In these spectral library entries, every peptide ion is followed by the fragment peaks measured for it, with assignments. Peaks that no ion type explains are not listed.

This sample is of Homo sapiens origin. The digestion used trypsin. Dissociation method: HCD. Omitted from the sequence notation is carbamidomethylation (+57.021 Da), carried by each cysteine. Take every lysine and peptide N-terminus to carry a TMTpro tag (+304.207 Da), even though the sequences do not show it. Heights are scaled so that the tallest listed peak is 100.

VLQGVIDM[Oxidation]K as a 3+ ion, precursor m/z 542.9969
'305.22','25' whole tag
'376.29','10' a1
'404.29','61' b1
'451.32','89' y1
'517.37','53' b2
'534.36','18' y2-CH4SO
'598.36','12' y2
'645.43','23' b3
'649.39','54' y3-CH4SO
'702.45','100' b4
'713.38','20' y3
'801.52','30' b5
Posterior probability: 99%